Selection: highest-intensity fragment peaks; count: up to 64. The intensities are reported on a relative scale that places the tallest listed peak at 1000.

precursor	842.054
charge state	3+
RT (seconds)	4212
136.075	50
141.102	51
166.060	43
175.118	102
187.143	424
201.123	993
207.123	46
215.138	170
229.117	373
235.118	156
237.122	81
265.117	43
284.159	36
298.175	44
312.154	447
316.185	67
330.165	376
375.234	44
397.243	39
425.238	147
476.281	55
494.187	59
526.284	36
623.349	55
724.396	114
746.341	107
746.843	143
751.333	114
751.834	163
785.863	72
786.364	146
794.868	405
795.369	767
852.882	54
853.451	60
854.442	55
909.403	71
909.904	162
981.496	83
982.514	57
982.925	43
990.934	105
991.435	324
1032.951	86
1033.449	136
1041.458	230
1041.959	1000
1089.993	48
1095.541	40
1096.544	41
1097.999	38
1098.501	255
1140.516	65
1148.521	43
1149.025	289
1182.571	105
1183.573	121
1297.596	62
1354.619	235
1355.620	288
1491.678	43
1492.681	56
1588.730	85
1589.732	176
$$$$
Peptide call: DITITYNDPHGDSNGAETFTSIR, near certain
Calculated monoisotopic mass: 2523.1514 Da
Bond coverage: 17 of 22
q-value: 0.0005
Organism: Nitrososphaera viennensis
Observed mass: 2523.140 Da
Order not shown by the fragments: D1-I2, N7-D8, G15-E17, S21-I22
Fragment matches: a2 (201.123); y15++ 13C (795.369); b3-H2O (312.154); IT-CO internal (187.143); y15++ (794.868); b3 (330.165); b2 (229.117); y13 13C (1355.620); y13 (1354.619); y19++ (1041.458); IT internal (215.138); PH internal (235.118); b4-H2O (425.238); y14++ 13C (746.843); y19-NH3++ 13C (1033.449); y11 13C (1183.573); y6 (724.396); y14++ (746.341); y18++ (990.934); y11 (1182.571); y1 (175.118); y19-NH3++ (1032.951); y15 (1588.730); y9 (981.496); TY-CO internal (237.122); y15-H2O++ (785.863); y17++ (909.403); TIT internal (316.185); y12 (1297.596); TYND internal (494.187); y14 13C (1492.681); y4 (476.281); y5 (623.349); imm Y (136.075); PH-CO internal (207.123); y3 (375.234); TIT-H2O internal (298.175); TY internal (265.117); y14 (1491.678); y21++ (1148.521); y10 13C (1096.544); y10 (1095.541); y20++ (1097.999); b5-H2O (526.284)

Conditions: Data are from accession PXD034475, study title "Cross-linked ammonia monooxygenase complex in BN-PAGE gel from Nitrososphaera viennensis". Organism(s): Nitrososphaera viennensis EN76. Recorded for this sample: strain: EN76; material: membrane protein complex (ammonia monooxygenase band); treatment: DSSO cross-linking; medium: freshwater medium with ammonium chloride and pyruvate, continuous culture; extract: DDM membrane extract, BN-PAGE band 7. Digestion: trypsin. Recorded with HCD fragmentation (instrument: Q Exactive HF).